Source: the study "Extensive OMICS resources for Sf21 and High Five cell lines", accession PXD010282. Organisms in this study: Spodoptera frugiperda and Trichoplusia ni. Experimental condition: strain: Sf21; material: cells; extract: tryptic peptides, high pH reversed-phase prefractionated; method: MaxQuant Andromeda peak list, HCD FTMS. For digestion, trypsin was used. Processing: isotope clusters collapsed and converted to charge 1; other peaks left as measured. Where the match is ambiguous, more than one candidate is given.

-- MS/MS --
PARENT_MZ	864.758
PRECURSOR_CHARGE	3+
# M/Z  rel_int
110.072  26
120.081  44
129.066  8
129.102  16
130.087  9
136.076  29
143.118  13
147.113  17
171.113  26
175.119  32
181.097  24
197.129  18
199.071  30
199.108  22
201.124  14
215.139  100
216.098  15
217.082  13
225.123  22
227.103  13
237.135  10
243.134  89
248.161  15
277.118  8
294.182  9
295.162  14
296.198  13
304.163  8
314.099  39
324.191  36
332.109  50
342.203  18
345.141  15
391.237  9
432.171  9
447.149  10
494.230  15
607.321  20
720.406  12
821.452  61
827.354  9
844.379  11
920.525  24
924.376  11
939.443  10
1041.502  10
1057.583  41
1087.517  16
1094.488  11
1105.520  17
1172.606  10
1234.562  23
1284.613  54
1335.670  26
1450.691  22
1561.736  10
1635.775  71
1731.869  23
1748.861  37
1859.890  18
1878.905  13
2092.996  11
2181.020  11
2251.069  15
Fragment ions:
- 175.119: y1 +R
- 304.163: y2 +E
- 607.321: y4 +LW(kyn)
- 720.406: y5 +L
- 821.452: y6 +T
- 920.525: y7 +V
- 1057.583: y8 +H
- 1172.606: y9 +D
- 1335.670: y10 +Y
- 1450.691: y11 +D
- 1635.775: y13 +GQ
- 1748.861: y14 +L
- 2092.996: y17 +SQE
- 2251.069: y19 +AS
- 243.134: b2 +EL
- 342.203: b3 +V
- 295.162: y4-H2O^2
- 1561.736: y12-NH3
- 1859.890: y15-H2O
- 225.123: b2-H2O
- 324.191: b3-H2O
- 1041.502: b19-NH3^2
- 215.139: a2
- 143.118: internal VA-CO
- 171.113: internal VA
- 201.124: internal VT
- 216.098: internal SQ
- 237.135: internal HV
- 345.141: internal SQE
- 432.171: internal SSQE
- 110.072: imm. H
- 136.076: imm. Y
Candidate: ELVASSQELGQDYDHVTLLW(kyn)ER, 90%
PTMs: oxidation to kynurenine on W20
Calculated mass: 2591.2504 Da
Residues the ladder does not order: E1-L2, A4-S5, S6-E8, G10-Q11, L19-W20